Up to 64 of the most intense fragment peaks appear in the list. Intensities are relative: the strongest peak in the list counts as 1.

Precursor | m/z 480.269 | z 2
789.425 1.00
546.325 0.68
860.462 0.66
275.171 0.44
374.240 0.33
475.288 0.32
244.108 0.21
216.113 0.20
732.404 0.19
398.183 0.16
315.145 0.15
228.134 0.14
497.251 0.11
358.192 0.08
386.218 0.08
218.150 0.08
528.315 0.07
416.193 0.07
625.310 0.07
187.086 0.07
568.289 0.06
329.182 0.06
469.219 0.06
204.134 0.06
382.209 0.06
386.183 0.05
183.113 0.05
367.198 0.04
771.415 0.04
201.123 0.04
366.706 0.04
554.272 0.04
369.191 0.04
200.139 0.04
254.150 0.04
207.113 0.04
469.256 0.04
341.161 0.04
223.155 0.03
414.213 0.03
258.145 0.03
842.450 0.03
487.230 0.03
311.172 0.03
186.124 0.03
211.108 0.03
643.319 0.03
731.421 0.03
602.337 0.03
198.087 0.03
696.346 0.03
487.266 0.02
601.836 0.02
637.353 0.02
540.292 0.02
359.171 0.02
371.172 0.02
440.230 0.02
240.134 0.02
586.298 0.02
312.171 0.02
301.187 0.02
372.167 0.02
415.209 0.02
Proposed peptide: VAGWATVGAK
Confidence: confident
Mods: none
Formula: C44H70N12O12
Calculated mass: 958.5236 Da
Share of listed intensity explained: 79%
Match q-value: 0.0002
Species: Chlorobaculum tepidum
Peaks accounted for:
789.425 1.00 [y8]
546.325 0.68 [y6]
860.462 0.66 [y9]
275.171 0.44 [y3]
374.240 0.33 [y4]
475.288 0.32 [y5]
244.108 0.21 [internal GW]
216.113 0.20 [internal GW-CO]
732.404 0.19 [y7]
398.183 0.16 [?]
315.145 0.15 [internal AGW]
228.134 0.14 [b3]
497.251 0.11 [?]
358.192 0.08 [y7-NH3²⁺]
386.218 0.08 [a4]
218.150 0.08 [y2]
528.315 0.07 [y6-H2O]
416.193 0.07 [internal GWAT]
625.310 0.07 [?]
187.086 0.07 [?]
568.289 0.06 [b6-H2O]
329.182 0.06 [internal ATVG]
469.219 0.06 [?]
204.134 0.06 [?]
382.209 0.06 [?]
386.183 0.05 [internal AGWA]
183.113 0.05 [?]
367.198 0.04 [?]
771.415 0.04 [y8-H2O]
201.123 0.04 [y2-NH3]
366.706 0.04 [y7²⁺]
554.272 0.04 [?]
369.191 0.04 [?]
200.139 0.04 [a3]
254.150 0.04 [?]
207.113 0.04 [?]
469.256 0.04 [?]
341.161 0.04 [internal WAT-H2O]
223.155 0.03 [?]
414.213 0.03 [b4]
258.145 0.03 [y3-NH3]
842.450 0.03 [y9-H2O]
487.230 0.03 [?]
311.172 0.03 [?]
186.124 0.03 [?]
211.108 0.03 [?]
643.319 0.03 [?]
731.421 0.03 [?]
602.337 0.03 [?]
198.087 0.03 [?]
696.346 0.03 [?]
487.266 0.02 [?]
601.836 0.02 [?]
637.353 0.02 [?]
540.292 0.02 [?]
359.171 0.02 [internal WAT]
371.172 0.02 [?]
440.230 0.02 [?]
240.134 0.02 [?]
586.298 0.02 [b6]
312.171 0.02 [?]
301.187 0.02 [?]
372.167 0.02 [?]
415.209 0.02 [?]

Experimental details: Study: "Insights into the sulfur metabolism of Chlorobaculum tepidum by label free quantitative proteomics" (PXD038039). The analysed material came from Chlorobaculum tepidum TLS. Conditions of this sample: material: extracellular sulfur globules; time: 20 hours post incubation. The digesting enzyme was trypsin. For these spectra the fragmentation method was HCD.